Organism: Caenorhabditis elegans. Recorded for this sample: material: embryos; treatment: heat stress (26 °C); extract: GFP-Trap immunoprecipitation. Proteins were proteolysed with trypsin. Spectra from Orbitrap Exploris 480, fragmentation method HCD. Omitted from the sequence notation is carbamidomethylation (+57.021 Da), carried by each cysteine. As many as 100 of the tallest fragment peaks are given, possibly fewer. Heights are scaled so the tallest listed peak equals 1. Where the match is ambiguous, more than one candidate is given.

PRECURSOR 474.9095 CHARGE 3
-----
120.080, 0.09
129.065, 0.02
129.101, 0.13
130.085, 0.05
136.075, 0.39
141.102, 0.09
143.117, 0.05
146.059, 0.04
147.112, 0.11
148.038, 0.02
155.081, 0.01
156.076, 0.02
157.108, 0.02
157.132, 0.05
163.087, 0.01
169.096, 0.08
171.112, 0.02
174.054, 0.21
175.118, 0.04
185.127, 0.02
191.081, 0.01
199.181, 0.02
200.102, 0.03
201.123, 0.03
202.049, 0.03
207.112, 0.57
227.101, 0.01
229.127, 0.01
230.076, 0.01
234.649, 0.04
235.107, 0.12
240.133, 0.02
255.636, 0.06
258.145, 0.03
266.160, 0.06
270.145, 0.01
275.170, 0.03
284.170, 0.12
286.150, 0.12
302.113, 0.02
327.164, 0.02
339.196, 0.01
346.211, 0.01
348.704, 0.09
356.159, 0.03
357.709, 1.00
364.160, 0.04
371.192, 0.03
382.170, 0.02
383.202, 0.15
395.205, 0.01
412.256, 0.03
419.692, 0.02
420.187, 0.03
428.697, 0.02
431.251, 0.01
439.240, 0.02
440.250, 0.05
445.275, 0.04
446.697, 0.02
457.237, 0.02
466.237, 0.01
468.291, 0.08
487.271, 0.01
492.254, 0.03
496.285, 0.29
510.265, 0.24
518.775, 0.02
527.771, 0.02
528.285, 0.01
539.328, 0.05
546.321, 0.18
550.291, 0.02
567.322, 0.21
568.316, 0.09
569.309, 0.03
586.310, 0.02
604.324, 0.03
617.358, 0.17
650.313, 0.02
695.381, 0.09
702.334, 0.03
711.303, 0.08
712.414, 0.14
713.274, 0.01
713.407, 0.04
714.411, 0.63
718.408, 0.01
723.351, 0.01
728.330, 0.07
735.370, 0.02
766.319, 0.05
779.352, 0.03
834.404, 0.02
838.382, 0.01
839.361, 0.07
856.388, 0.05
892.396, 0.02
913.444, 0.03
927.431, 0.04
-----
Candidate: REPLAQW[Dioxidation]PEHK (prob. 0.90)
Mods: dioxidation on W7 | Chemical formula: C63H95N19O19 | Calculated mass: 1421.7052 Da | Error: +1.1 ppm | Matched intensity: 39% | Cleavages seen: 9 of 10 | Source protein: Vitellogenin-6 (vit-6, P18948) | Residues: 1613-1623 | Neutral mass: 1421.707 Da | Order not shown by the fragments: R1-E2
Peak labels: 129.101 -> y1-H2O | 130.085 -> y1-NH3 | 147.112 -> y1 | 207.112 -> y3++ | 240.133 -> b4-NH3++ | 255.636 -> y4++ | 266.160 -> y2-H2O | 284.170 -> y2 | 286.150 -> b2 | 356.159 -> y5-NH3++ | 364.160 -> internal PEH | 383.202 -> b3 | 395.205 -> y3-H2O | 419.692 -> y6-H2O++ | 420.187 -> y6-NH3++ | 428.697 -> y6++ | 468.291 -> a4 | 492.254 -> y4-H2O | 496.285 -> b4 | 510.265 -> y4 | 539.328 -> a5 | 550.291 -> b5-NH3 | 567.322 -> b5 | 695.381 -> b6 | 711.303 -> y5-NH3 | 728.330 -> y5 | 838.382 -> y6-H2O | 839.361 -> y6-NH3 | 856.388 -> y6 | 913.444 -> b7 | 927.431 -> y7